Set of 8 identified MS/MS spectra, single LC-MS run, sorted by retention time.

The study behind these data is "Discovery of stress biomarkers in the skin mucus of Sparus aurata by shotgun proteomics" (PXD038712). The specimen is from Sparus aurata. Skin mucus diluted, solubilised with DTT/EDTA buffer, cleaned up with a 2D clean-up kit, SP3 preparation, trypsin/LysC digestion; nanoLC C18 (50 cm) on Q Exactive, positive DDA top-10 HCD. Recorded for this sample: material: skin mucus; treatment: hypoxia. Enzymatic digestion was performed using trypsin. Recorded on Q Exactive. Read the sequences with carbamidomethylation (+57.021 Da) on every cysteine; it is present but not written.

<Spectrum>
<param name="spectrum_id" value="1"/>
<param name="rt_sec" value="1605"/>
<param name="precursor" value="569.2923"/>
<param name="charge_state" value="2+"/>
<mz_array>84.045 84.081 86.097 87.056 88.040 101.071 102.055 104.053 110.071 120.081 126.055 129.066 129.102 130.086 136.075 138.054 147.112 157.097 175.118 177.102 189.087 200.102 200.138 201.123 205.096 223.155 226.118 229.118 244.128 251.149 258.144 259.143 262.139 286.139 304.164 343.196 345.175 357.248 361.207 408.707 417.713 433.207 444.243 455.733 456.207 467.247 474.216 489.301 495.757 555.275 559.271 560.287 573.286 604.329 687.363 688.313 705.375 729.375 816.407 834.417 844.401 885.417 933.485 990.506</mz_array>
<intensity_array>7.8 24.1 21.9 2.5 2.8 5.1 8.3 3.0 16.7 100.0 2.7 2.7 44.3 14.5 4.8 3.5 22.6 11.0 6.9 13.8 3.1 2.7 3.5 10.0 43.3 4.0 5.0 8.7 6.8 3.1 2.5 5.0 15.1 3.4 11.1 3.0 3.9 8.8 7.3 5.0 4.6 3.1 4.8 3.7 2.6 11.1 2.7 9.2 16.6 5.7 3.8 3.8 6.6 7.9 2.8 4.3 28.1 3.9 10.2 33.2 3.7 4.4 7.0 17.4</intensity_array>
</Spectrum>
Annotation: imm(E-18) 84.045, imm(K-17) 84.081, imm(D) 88.040, imm(E) 102.055, imm(F) 120.081, y1-18 129.102, y1-17 130.086, y1 147.112, internal GV 157.097, a2 177.102, internal VE-28 201.123, b2 205.096, internal VE 229.118, y2-18 244.128, y2 262.139, internal GVE 286.139, b3 304.164, y3-18 343.196, internal TDK 345.175, y3 361.207, y7-18^2 408.707, y7^2 417.713, b4 433.207, internal TDKV 444.243, y8^2 467.247, internal ETDK 474.216, y4 489.301, y9^2 495.757, precursor-18^2 560.287, y5 604.329, y6-18 687.363, y6 705.375, y7-18 816.407, y7 834.417, y8 933.485, y9 990.506
Call: FGVETDKVDK, probability 0.99

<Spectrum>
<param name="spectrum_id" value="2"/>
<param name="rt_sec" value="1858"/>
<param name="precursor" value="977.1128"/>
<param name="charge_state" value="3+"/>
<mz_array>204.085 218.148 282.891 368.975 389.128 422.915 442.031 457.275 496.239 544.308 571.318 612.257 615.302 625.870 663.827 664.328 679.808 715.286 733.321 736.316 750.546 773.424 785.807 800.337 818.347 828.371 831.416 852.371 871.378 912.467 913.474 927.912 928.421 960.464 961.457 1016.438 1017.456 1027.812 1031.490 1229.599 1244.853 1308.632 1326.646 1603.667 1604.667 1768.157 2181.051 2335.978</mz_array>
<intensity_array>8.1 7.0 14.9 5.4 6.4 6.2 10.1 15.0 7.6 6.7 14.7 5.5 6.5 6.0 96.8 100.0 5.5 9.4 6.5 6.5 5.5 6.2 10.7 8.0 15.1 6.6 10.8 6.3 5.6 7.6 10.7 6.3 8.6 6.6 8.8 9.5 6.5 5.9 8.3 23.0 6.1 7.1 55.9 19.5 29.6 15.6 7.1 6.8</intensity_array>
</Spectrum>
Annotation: y2 218.148, internal GSED 389.128, y5 457.275, internal PPTAE 496.239, y6 544.308, y13^2 615.302, y14^2 663.827, y14^2 isotope 664.328, b7-18 800.337, b7 818.347, y9 831.416, y10 960.464, b9 1016.438, y11 1031.490, y13 1229.599, y14-18 1308.632, y14 1326.646, b15 1603.667, b15 isotope 1604.667
Call: KQDTEESPTQGSEDAPPTAEGTESPAAAK, probability 0.90

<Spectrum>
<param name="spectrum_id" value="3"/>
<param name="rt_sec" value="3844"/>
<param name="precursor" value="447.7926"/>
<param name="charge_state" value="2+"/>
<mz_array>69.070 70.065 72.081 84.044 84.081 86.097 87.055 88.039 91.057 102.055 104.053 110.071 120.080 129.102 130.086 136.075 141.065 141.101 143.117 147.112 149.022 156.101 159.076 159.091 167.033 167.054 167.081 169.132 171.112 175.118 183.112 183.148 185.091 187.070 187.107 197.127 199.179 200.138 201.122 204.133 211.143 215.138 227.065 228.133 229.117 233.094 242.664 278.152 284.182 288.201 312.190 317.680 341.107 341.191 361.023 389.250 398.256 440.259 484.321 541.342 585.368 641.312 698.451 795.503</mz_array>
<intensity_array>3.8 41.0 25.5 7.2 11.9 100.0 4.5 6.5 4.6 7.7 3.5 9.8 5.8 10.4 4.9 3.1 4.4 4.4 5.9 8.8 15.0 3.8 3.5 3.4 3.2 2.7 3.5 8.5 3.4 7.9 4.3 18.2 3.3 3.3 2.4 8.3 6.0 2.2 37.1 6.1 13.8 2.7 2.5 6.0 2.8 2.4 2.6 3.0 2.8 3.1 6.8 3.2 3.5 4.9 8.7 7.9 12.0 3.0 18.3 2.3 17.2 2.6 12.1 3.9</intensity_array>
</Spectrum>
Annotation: imm(P) 70.065, imm(V) 72.081, imm(L/I) 86.097, a2 169.132, y1 175.118, internal PL-28 183.148, b2 197.127, internal PL 211.143, internal LT 215.138, y4^2 242.664, y5-18^2 284.182, y2 288.201, internal PLT 312.190, y7-18^2 389.250, y7^2 398.256, y4 484.321, y5 585.368, y6 698.451, y7 795.503
Call: VPLTPVLR, probability 0.99

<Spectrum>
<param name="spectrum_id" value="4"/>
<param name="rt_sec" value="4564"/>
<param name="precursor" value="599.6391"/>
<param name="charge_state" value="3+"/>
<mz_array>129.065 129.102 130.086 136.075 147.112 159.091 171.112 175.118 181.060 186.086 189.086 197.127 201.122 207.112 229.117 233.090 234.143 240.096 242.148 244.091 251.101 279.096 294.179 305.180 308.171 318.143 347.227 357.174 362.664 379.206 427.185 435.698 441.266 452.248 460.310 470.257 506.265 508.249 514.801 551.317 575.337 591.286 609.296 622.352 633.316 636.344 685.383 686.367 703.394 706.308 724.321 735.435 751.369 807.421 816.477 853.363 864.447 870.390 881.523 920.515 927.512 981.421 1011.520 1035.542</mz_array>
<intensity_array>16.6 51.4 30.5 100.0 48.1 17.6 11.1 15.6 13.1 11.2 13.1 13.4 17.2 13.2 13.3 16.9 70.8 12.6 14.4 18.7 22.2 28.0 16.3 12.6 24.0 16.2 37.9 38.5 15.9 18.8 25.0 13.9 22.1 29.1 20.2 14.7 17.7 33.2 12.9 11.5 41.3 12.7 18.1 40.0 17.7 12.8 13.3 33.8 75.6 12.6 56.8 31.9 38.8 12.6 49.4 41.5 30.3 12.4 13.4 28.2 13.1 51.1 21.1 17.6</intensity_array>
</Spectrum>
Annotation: y1-18 129.102, y1-17 130.086, y1 147.112, b2 171.112, internal IS 201.122, internal DI 229.117, y2 234.143, internal QL 242.148, internal QD 244.091, b3 308.171, y3 347.227, internal LQD 357.174, b7^2 362.664, b4 379.206, b8^2 427.185, y4 460.310, internal LQDI 470.257, b5 508.249, y5 575.337, b6-18 591.286, b6 609.296, y6-18 685.383, y6-17 686.367, y6 703.394, b7-18 706.308, b7 724.321, y7 816.477, b8 853.363, y8-17 927.512, b9 981.421
Call: LGHAETDEQLQDIISK, probability 0.99
Further peaks fit a co-eluting peptide: YDGQIAVFGTK/2 at m/z 599.81, with b2 279.096, y3 305.180, y4 452.248, y5 551.317, y6 622.352, y7 735.435, y9 920.515, y10 1035.542

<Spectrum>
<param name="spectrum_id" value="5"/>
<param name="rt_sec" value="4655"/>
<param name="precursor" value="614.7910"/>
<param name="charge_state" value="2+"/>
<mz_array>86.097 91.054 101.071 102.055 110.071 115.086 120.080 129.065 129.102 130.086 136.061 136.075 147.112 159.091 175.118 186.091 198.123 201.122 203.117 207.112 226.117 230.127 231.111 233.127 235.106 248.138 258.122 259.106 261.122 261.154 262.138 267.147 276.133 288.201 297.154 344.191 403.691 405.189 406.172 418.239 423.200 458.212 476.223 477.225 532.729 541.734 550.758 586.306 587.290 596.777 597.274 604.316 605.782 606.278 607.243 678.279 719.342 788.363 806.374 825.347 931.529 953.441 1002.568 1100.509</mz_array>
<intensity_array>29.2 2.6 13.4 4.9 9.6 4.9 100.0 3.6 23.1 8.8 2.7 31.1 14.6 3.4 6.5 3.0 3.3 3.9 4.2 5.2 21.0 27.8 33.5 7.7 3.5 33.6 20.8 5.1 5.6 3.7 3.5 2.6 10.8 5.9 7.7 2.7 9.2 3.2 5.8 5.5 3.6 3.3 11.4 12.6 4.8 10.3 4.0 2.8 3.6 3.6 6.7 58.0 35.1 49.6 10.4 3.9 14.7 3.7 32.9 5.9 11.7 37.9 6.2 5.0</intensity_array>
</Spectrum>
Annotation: a1 101.071, imm(F) 120.080, y1-18 129.102, y1-17 130.086, y1 147.112, imm(W) 159.091, internal FS-28 207.112, internal FS 235.106, a2 248.138, b2-18 258.122, b2-17 259.106, y2 262.138, b2 276.133, y6^2 403.691, b3-18 405.189, b3-17 406.172, y3 418.239, b3 423.200, internal DWR 458.212, y7^2 477.225, b8-18^2 532.729, b8^2 541.734, y8^2 550.758, y4-18 586.306, y4-17 587.290, y4 604.316, precursor-18^2 605.782, precursor-17^2 606.278, b5-18 607.243, y5 719.342, y6-18 788.363, y6 806.374, y7 953.441, y8 1100.509
Call: QFFSDWRDK, probability 0.99

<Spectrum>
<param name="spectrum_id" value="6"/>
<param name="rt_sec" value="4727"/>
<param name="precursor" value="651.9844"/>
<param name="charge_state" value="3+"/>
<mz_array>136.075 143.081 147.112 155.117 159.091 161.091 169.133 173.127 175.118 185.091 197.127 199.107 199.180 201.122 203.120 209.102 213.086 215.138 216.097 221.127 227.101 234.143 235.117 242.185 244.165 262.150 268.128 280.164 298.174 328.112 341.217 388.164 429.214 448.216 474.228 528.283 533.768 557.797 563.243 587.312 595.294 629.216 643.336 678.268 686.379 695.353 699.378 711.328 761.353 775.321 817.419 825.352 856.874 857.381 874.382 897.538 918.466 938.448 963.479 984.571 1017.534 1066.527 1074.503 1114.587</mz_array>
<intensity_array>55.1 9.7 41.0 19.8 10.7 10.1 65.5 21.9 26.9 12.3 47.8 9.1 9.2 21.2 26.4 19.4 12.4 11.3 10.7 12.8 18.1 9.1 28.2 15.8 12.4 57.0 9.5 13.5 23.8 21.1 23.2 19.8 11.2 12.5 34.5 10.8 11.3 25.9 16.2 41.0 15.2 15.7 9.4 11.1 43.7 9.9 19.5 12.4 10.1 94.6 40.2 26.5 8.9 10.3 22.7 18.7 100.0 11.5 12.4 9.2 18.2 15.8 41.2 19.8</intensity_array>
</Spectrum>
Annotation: y1 147.112, imm(W) 159.091, y3-17^2 216.097, b2 242.185, y6^2 388.164, y3 448.216, b9^2 533.768, y4 563.243, y5 678.268, y6 775.321, y14^2 856.874, y14^2 isotope 857.381, b9 1066.527
Call: LKPHLM(+15.99)SQDIPDDWDK, probability 0.90
Further peaks fit a co-eluting peptide: STPVTMVLPDSR/2 at m/z 651.84, with y1 175.118, y2 262.150, y4 474.228, y5 587.312, y6 686.379, y7 817.419, y8 918.466, y9 1017.534, y10 1114.587

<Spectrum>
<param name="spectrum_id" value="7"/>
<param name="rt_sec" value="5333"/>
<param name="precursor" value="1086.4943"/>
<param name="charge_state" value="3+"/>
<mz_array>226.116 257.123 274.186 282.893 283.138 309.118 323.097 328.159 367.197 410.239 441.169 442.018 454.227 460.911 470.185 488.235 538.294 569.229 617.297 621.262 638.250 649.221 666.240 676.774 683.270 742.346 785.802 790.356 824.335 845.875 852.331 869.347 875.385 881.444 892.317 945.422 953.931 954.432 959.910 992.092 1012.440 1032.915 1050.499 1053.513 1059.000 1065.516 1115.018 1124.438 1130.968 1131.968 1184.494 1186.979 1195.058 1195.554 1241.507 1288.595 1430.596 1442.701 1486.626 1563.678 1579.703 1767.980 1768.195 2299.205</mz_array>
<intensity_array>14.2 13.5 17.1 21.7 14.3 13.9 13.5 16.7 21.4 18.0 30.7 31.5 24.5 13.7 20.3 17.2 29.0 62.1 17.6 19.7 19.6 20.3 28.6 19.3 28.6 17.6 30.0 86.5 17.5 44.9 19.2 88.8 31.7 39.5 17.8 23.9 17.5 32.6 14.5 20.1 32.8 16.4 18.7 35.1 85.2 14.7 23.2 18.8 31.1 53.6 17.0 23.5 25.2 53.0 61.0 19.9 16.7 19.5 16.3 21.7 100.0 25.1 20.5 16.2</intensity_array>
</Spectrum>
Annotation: internal QP 226.116, internal QQ 257.123, b3-18 309.118, internal AQQ 328.159, y3 367.197, internal QPIA 410.239, b4 441.169, y4 454.227, internal PIAQQ 538.294, b5 569.229, y5 617.297, y12^2 621.262, b6-17 666.240, y13-17^2 676.774, b6 683.270, y15^2 790.356, y16-17^2 845.875, b7-17 852.331, b7 869.347, y8 875.385, y18-17^2 945.422, y18^2 953.931, y18^2 isotope 954.432, y9 1012.440, y20-17^2 1050.499, y20^2 1059.000, b10-17 1124.438, y11 1184.494, y23^2 1195.058, y23^2 isotope 1195.554, y12 1241.507, y15 1579.703
Call: (-17.03)-QTNNQNWGSQPIAQQPLQGGDHSGNYSGYK, probability 0.90

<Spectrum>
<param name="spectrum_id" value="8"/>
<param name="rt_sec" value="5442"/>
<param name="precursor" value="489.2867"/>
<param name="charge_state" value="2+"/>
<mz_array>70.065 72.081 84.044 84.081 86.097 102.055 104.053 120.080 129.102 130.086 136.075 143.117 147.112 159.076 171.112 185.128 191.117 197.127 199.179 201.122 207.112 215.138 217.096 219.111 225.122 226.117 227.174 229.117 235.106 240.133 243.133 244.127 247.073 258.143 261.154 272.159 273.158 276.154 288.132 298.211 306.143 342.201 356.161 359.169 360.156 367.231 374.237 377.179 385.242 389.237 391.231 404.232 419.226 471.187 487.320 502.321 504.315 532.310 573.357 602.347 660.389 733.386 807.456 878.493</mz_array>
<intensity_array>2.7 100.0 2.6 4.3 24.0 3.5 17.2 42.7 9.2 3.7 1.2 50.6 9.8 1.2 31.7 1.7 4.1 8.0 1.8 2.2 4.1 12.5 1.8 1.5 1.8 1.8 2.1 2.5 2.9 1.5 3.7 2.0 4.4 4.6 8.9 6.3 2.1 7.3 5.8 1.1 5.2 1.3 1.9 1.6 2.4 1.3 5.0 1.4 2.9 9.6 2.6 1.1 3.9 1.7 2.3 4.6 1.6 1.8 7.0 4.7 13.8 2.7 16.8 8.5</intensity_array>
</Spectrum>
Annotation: imm(V) 72.081, imm(E-18) 84.044, imm(K-17) 84.081, imm(L/I) 86.097, imm(E) 102.055, imm(F) 120.080, y1-18 129.102, y1-17 130.086, a2 143.117, y1 147.112, internal SA 159.076, b2 171.112, internal AL 185.128, internal AF-28 191.117, internal LI-28 199.179, internal FS-28 207.112, internal FS-18 217.096, internal AF 219.111, internal LI 227.174, internal FS 235.106, y2-18 258.143, internal SAL 272.159, y2 276.154, internal AFS-18 288.132, internal ALI 298.211, internal AFS 306.143, internal AFSA 377.179, internal SALI 385.242, y3 389.237, y7^2 404.232, internal FSAL 419.226, y4 502.321, y5 573.357, y6 660.389, y7 807.456, y8 878.493
Call: VAFSALIEK, probability 0.99
Further peaks fit a co-eluting peptide: ELMDILNK/2 at m/z 488.26, with b2 243.133, y2 261.154, y3 374.237, y4 487.320, y5 602.347, y6 733.386